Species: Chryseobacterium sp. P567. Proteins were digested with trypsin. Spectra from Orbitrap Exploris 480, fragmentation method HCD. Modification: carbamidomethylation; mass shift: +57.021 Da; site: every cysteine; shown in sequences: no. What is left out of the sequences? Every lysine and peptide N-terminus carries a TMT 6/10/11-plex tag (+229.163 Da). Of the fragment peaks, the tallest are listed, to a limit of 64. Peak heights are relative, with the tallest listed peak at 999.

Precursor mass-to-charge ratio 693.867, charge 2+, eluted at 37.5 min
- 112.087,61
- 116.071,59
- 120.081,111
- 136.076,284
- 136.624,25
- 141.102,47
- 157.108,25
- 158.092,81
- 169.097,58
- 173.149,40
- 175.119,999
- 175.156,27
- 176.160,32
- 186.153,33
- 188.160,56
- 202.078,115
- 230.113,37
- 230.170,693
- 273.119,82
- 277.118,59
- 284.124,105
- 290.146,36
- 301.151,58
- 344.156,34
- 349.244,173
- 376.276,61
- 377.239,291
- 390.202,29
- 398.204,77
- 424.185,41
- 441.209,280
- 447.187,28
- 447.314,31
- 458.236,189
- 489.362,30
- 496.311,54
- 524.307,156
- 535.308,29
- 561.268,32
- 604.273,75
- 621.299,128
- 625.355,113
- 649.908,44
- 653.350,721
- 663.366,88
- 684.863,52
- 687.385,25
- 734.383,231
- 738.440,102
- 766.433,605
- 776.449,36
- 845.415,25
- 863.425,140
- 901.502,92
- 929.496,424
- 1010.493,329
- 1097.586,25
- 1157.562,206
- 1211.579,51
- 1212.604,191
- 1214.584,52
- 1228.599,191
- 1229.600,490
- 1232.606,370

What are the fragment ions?
- 175.119: y1
- 290.146: y2
- 458.236: y4
- 621.299: y5
- 734.383: y6
- 863.425: y7
- 1010.493: y8
- 377.239: b1
- 524.307: b2
- 653.350: b3
- 766.433: b4
- 929.496: b5
- 1097.586: b7
- 1212.604: b8
- 157.108: y1-H2O
- 158.092: y1-NH3
- 273.119: y2-NH3
- 344.156: y3-NH3
- 441.209: y4-NH3
- 604.273: y5-NH3
- 845.415: y7-H2O
- 349.244: a1
- 496.311: a2
- 625.355: a3
- 738.440: a4
- 901.502: a5
- 684.863: prec-H2O 2+
- 141.102: PA-CO internal
- 169.097: PA internal
- 277.118: FE internal
- 284.124: PAD internal
- 390.202: FEI internal
- 447.187: YPAD internal
- 112.087: Imm-R-NH3
- 120.081: Imm-F
- 136.076: Imm-Y
- 230.170: tag ion

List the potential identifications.
1. FFEIYPADR (confident)

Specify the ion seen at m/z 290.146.
The peak at m/z 290.146 is the ion y2, which here means the last 2 residues (DR), charge 1+.

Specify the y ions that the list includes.
y1, y2, y4, y5, y6, y7 and y8.